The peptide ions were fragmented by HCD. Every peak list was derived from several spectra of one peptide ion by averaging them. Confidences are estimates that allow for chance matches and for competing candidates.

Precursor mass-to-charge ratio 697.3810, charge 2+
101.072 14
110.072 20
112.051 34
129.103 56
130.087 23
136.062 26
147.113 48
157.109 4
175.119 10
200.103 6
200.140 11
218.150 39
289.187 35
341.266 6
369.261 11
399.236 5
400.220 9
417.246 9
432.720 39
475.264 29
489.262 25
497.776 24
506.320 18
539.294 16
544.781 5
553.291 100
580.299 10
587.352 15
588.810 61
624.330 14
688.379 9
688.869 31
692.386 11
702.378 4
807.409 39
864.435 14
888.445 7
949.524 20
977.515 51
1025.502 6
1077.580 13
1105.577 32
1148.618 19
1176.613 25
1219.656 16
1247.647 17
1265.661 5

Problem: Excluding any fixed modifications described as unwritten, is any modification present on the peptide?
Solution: No modification to report.

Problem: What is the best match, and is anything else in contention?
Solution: RLVHGEDGLQAAK
Probability correct: 99%
Runners-up: n/a

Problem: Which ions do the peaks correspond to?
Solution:
101.072,Q immonium
110.072,H immonium
129.103,y1-H2O
130.087,y1-NH3
147.113,y1
200.103,int. QA
200.140,y2-H2O
218.150,y2
289.187,y3
341.266,a3
369.261,b3
399.236,y4-H2O
400.220,y4-NH3
417.246,y4
432.720,b8++
489.262,b9++
506.320,b4
544.781,b10-NH3++
553.291,b10++
580.299,b11-NH3++
587.352,y6
588.810,b11++
624.330,b12++
688.379,p-H2O++
688.869,p-NH3++
692.386,b6
702.378,y7
807.409,b7
864.435,b8
888.445,y9
949.524,a9
977.515,b9
1025.502,y10
1077.580,a10
1105.577,b10
1148.618,a11
1176.613,b11
1219.656,a12
1247.647,b12

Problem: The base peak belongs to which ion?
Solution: The identity of the m/z 553.291 peak is b10++: the first 10 residues (RLVHGEDGLQ), charge 2+.

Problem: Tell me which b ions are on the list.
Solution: b3, b4, b6, b7, b8, b9, b10, b11 and b12.

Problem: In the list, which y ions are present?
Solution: y1, y2, y3, y4, y6, y7, y9 and y10.

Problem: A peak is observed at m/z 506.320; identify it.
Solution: Assignment for m/z 506.320: b4, i.e. the first 4 residues (RLVH), charge 1+.